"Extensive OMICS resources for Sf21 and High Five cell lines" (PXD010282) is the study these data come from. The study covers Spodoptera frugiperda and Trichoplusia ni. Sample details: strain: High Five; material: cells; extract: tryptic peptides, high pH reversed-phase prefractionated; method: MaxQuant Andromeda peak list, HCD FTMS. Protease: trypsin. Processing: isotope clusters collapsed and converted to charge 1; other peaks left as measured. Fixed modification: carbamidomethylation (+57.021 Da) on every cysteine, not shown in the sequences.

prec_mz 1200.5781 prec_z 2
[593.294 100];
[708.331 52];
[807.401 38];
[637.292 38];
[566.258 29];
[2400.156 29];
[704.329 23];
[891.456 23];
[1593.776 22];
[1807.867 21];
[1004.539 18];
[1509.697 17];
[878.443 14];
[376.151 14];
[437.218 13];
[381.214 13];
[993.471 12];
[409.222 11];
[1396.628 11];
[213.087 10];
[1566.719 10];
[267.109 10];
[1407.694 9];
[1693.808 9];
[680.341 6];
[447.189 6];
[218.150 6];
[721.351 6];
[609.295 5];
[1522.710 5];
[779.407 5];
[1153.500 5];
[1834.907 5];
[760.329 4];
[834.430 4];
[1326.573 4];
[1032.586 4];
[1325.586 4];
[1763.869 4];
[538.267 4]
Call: LGEHEAAVADCTAALGLQPDYAK
Confidence: 99%
PTMs: only the fixed ones | Intensity explained: 96% | Bonds covered: 16 of 22 | From protein: Small glutamine-rich tetratricopeptide repeat-containing protein alpha-like (LOC113499301, A0A7E5W4H2) | Protein positions: 122-144 | Organism: Trichoplusia ni | Stretches of unproven order: L1-H4, T12-A13, P19-D20, A22-K23
Ion assignments:
y2 218.150
y3 381.214
y5 593.294
y6 721.351
y7 834.430
y8 891.456
y9 1004.539
y13 1407.694
y14 1522.710
y15 1593.776
y17 1763.869
y18 1834.907
b4 437.218
b5 566.258
b6 637.292
b7 708.331
b8 807.401
b9 878.443
b10 993.471
b11 1153.500
b13 1325.586
b14 1396.628
b15 1509.697
b16 1566.719
b18 1807.867
y6-NH3 704.329
a4 409.222
a5 538.267
a7 680.341
a8 779.407
p 2400.156
internal-PD 213.087
internal-EH 267.109
internal-PDY 376.151
internal-PDYA 447.189